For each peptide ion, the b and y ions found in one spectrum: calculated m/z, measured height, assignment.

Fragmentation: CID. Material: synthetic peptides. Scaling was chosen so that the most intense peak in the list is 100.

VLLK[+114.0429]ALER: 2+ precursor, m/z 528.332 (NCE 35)
[
175.119 / 7 <y1>
213.160 / 19 <b2>
304.162 / 17 <y2>
326.244 / 5 <b3>
365.714 / 4 <y5^2+>
417.246 / 14 <y3>
422.256 / 100 <y6^2+>
478.798 / 24 <y7^2+>
488.283 / 39 <y4>
568.382 / 16 <b4>
639.419 / 8 <b5>
730.421 / 34 <y5>
752.503 / 14 <b6>
843.505 / 43 <y6>
881.545 / 12 <b7>
956.589 / 1 <y7>
]

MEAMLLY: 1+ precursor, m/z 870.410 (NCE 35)
[
332.127 / 6 <b3>
463.168 / 3 <b4>
539.290 / 3 <y4>
576.252 / 26 <b5>
610.327 / 2 <y5>
689.336 / 100 <b6>
739.370 / 2 <y6>
]

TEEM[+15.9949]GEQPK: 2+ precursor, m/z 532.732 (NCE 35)
[
231.098 / 36 <b2>
244.166 / 31 <y2>
360.140 / 11 <b3>
372.224 / 21 <y3>
417.687 / 35 <y7^2+>
482.208 / 7 <y8^2+>
501.267 / 41 <y4>
507.176 / 19 <b4>
558.288 / 25 <y5>
564.197 / 3 <b5>
693.240 / 13 <b6>
705.324 / 29 <y6>
821.298 / 25 <b7>
834.366 / 100 <y7>
918.351 / 3 <b8>
]

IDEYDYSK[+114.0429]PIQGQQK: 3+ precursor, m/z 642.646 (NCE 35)
[
229.118 / 9 <b2>
230.629 / 1 <y4^2+>
275.171 / 1 <y2>
294.659 / 3 <y5^2+>
358.161 / 7 <b3>
399.727 / 35 <y7^2+>
403.230 / 1 <y3>
460.251 / 11 <y4>
521.224 / 14 <b4>
564.312 / 12 <y9^2+>
564.746 / 12 <b8^2+>
588.310 / 15 <y5>
613.272 / 5 <b9^2+>
636.251 / 5 <b5>
645.844 / 2 <y10^2+>
669.814 / 3 <b10^2+>
701.394 / 4 <y6>
703.357 / 30 <y11^2+>
733.844 / 4 <b11^2+>
762.354 / 1 <b12^2+>
784.889 / 33 <y12^2+>
798.447 / 40 <y7>
799.314 / 24 <b6>
826.384 / 3 <b13^2+>
849.410 / 100 <y13^2+>
886.346 / 4 <b7>
890.413 / 2 <b14^2+>
906.924 / 53 <y14^2+>
1040.585 / 3 <y8>
1128.484 / 8 <b8>
]

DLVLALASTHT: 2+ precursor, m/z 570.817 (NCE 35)
[
229.118 / 17 <b2>
257.124 / 12 <y2>
328.187 / 33 <b3>
358.172 / 26 <y3>
441.271 / 21 <b4>
445.204 / 88 <y4>
456.761 / 9 <y9^2+>
511.287 / 97 <b10^2+>
512.308 / 36 <b5>
513.303 / 10 <y10^2+>
516.241 / 41 <y5>
625.392 / 43 <b6>
629.325 / 34 <y6>
696.429 / 100 <b7>
700.362 / 36 <y7>
783.461 / 36 <b8>
813.446 / 53 <y8>
884.509 / 19 <b9>
912.515 / 14 <y9>
1021.568 / 36 <b10>
]

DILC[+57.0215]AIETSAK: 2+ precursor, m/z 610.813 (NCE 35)
[
218.150 / 3 <y2>
229.118 / 19 <b2>
268.140 / 2 <y5^2+>
305.182 / 8 <y3>
324.682 / 3 <y6^2+>
342.202 / 14 <b3>
360.200 / 4 <y7^2+>
406.230 / 18 <y4>
440.216 / 6 <y8^2+>
496.758 / 100 <y9^2+>
502.233 / 15 <b4>
535.272 / 29 <y5>
553.300 / 5 <y10^2+>
573.270 / 26 <b5>
648.356 / 26 <y6>
686.354 / 19 <b6>
719.393 / 45 <y7>
815.397 / 14 <b7>
879.424 / 64 <y8>
916.444 / 9 <b8>
992.508 / 39 <y9>
1003.477 / 2 <b9>
1074.514 / 6 <b10>
]

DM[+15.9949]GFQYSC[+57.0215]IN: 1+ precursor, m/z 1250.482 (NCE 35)
[
467.159 / 1 <b4>
493.208 / 1 <y4>
595.218 / 6 <b5>
656.271 / 7 <y5>
758.281 / 22 <b6>
784.329 / 9 <y6>
845.313 / 15 <b7>
931.398 / 2 <y7>
988.419 / 12 <y8>
1005.344 / 23 <b8>
1118.428 / 100 <b9>
1135.455 / 4 <y9>
]

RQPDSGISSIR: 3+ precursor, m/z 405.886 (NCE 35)
[
175.119 / 2 <y1>
231.637 / 13 <y4^2+>
249.127 / 1 <b4^2+>
285.167 / 2 <b2>
288.203 / 12 <y2>
292.643 / 3 <b5^2+>
316.690 / 2 <y6^2+>
321.154 / 5 <b6^2+>
360.206 / 4 <y7^2+>
375.235 / 14 <y3>
377.696 / 67 <b7^2+>
421.212 / 18 <b8^2+>
462.267 / 100 <y4>
464.728 / 6 <b9^2+>
497.247 / 3 <b4>
575.351 / 3 <y5>
584.279 / 3 <b5>
632.373 / 1 <y6>
641.300 / 21 <b6>
754.384 / 5 <b7>
]

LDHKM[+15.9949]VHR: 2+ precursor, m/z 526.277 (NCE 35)
[
175.119 / 4 <y1>
312.178 / 3 <y2>
343.692 / 1 <y5^2+>
366.177 / 5 <b3>
411.246 / 4 <y3>
412.221 / 100 <y6^2+>
439.221 / 2 <b7^2+>
469.735 / 8 <y7^2+>
494.272 / 93 <b4>
558.282 / 11 <y4>
641.308 / 2 <b5>
686.377 / 9 <y5>
740.376 / 3 <b6>
877.435 / 7 <b7>
]

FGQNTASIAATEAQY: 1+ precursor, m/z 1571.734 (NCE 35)
[
548.246 / 2 <b5>
611.267 / 3 <y5>
619.283 / 5 <b6>
682.304 / 3 <y6>
706.315 / 2 <b7>
753.341 / 10 <y7>
819.400 / 19 <b8>
866.425 / 9 <y8>
890.437 / 14 <b9>
953.457 / 14 <y9>
961.474 / 21 <b10>
1024.495 / 3 <y10>
1062.521 / 18 <b11>
1125.542 / 3 <y11>
1191.564 / 32 <b12>
1239.585 / 2 <y12>
1262.601 / 41 <b13>
1367.644 / 5 <y13>
1390.660 / 100 <b14>
]